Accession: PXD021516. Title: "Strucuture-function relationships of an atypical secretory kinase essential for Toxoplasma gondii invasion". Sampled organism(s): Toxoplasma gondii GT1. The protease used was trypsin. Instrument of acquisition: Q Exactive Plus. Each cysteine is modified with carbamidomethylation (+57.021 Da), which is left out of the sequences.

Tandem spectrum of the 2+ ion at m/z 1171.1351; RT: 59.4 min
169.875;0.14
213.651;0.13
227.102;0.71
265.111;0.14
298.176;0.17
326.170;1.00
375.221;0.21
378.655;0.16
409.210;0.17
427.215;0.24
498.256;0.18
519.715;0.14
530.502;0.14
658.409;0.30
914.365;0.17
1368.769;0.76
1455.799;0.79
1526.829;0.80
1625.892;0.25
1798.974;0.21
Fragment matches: 375.221 y3; 658.409 y6; 1368.769 y13; 1455.799 y14; 1526.829 y15; 1625.892 y16; 227.102 internal PE; 326.170 internal PEV; 427.215 internal PEVT
Peptide: FAPEVTAVASPTGENLVAVILDK
ID confidence: 0.90
Mods: none | Molecular formula: C106H173N25O34 | Calculated monoisotopic mass: 2340.2577 Da | Matched intensity: 74% | Backbone bonds with an ion: 6 of 22 | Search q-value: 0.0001